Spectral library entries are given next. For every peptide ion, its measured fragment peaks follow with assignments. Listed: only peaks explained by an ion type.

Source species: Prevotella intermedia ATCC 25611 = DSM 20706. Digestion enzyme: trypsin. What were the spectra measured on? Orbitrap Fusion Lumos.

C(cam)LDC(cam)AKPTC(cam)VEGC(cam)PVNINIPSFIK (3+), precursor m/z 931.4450
120.080/0.056 (immonium F)
129.102/0.106 (y(1)-H2O)
130.086/0.059 (y(1)-NH3)
133.043/0.241 (a(1))
147.112/0.071 (y(1))
169.133/0.254 (internal-PV-CO)
197.128/0.129 (internal-PV)
200.139/0.104 (internal-AK)
228.134/0.124 (internal-NI)
232.075/0.046 (internal-C(cam)A)
246.127/0.500 (a(2))
260.196/0.064 (y(2))
274.122/0.192 (b(2))
311.171/0.236 (internal-PVN)
314.150/0.107 (internal-PSF-H2O)
332.160/0.194 (internal-PSF)
341.128/0.065 (internal-PTC(cam)-H2O)
342.177/0.082 (internal-NIN)
347.102/0.062 (internal-DC(cam)A)
359.138/0.089 (internal-PTC(cam))
389.149/0.229 (b(3))
407.265/0.060 (y(3))
424.255/0.096 (internal-PVNI)
445.245/0.131 (internal-IPSF)
458.207/0.076 (internal-PTC(cam)V)
494.297/0.056 (y(4))
538.298/0.151 (internal-PVNIN)
549.180/0.075 (b(4))
553.725/0.097 (b(9)++)
573.341/0.058 (y(5)-H2O)
587.248/0.081 (internal-PTC(cam)VE)
591.350/1.000 (y(5))
620.217/0.154 (b(5))
621.365/0.090 (y(11)++)
651.382/0.142 (internal-PVNINI)
667.779/0.045 (b(11)++)
704.434/0.122 (y(6))
748.312/0.093 (b(6))
818.476/0.227 (y(7))
946.410/0.070 (b(8))
1045.602/0.344 (y(9))
1106.441/0.084 (b(9))
1144.674/0.087 (y(10))
1205.508/0.078 (b(10))
1241.723/0.412 (y(11))
1334.552/0.075 (b(11))
1391.576/0.052 (b(12))
1458.776/0.047 (y(13))
1459.774/0.049 (y(13) isotope)
1551.602/0.105 (b(13))
Posterior probability: 99%